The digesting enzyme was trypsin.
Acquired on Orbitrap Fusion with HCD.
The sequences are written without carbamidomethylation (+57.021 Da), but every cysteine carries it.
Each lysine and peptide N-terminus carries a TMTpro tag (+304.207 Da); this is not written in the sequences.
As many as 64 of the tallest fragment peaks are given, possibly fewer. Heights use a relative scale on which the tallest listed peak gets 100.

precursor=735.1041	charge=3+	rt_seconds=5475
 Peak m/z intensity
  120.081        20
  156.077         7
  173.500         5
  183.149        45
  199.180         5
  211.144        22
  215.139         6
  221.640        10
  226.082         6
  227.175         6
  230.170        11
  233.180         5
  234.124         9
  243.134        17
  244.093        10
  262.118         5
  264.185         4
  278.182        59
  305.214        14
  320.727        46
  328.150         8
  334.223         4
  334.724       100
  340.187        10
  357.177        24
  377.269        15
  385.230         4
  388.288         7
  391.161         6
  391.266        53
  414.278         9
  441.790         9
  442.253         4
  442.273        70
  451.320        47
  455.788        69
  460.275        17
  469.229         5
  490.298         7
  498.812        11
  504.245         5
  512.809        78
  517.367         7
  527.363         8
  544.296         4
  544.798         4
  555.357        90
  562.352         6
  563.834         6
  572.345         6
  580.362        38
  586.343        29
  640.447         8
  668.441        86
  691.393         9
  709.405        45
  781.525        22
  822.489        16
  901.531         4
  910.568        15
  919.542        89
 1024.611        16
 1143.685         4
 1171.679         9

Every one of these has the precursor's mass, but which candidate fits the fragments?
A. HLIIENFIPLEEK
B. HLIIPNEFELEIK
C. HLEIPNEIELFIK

(A)
Counting the matched b and y ions gives 20 for A, 9 for B and 5 for C.

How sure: 99%
Marked peaks:
451.320: y1
580.362: y2
709.405: y3
822.489: y4
919.542: y5
460.275: y5²⁺
442.273: b1
221.640: b1²⁺
555.357: b2
278.182: b2²⁺
668.441: b3
334.724: b3²⁺
781.525: b4
391.266: b4²⁺
910.568: b5
455.788: b5²⁺
1024.611: b6
512.809: b6²⁺
1171.679: b7
586.343: b7²⁺
562.352: y2-H2O
691.393: y3-H2O
901.531: y5-H2O
414.278: a1
527.363: a2
640.447: a3
1143.685: a7
183.149: internal IP-CO
199.180: internal LI-CO
211.144: internal IP
215.139: internal IE-CO
226.082: internal EN-H2O
227.175: internal LI
234.124: internal NF-CO
243.134: internal IE
244.093: internal EN
262.118: internal NF
340.187: internal PLE
357.177: internal IEN
391.161: internal ENF
469.229: internal PLEE
504.245: internal IENF
120.081: imm(F)
305.214: whole tag